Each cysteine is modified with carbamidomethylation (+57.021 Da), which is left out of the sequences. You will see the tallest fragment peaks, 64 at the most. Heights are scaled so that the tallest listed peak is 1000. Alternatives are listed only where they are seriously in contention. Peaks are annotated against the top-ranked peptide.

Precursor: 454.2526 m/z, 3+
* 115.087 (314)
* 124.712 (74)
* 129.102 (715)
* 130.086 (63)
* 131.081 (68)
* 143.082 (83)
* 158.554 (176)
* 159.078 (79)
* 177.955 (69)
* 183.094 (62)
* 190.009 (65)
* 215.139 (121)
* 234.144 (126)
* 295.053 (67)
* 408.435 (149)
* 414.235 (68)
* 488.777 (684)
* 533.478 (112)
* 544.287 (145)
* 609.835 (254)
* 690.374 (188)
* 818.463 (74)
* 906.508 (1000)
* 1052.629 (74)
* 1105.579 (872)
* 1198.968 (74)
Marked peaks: 234.144 is y2 +SK | 690.374 is y7 | 818.463 is y8 +K | 488.777 is y10 2+ +SA | 1105.579 is y11 +E | 609.835 is y12 2+ +L | 143.082 is b2 +AA | 129.102 is y1-H2O | 130.086 is y1-NH3 | 544.287 is y11-H2O 2+ | 115.087 is a2 | 131.081 is int(SA-CO) | 159.078 is int(SA)
First choice: AALESAKAQVSASK (90%)
Calculated mass: 1359.7358 Da; Share of listed intensity explained: 63%; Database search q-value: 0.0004; Order not shown by the fragments: S5-A6, A8-A12, S13-K14

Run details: The sample originates from Escherichia coli. Minicells purified and lysed; anti-GFP pull-down of MS2-GFP-bound mRNA-protein complexes; on-bead trypsin digestion, C18 stage tips; nano-UPLC (Easy-nLC1000) 240-min gradient on Q Exactive Plus, HCD; MaxQuant/Perseus analysis. Recorded for this sample: strain: chi1488 (minicell-producing); material: minicells (cell poles); extract: anti-GFP pull-down of MS2-GFP-bound RNA, on-bead tryptic digest. Protein cleavage by trypsin. Source instrument: Q Exactive Plus. Charge deconvolution was applied to those fragments whose charge was readable.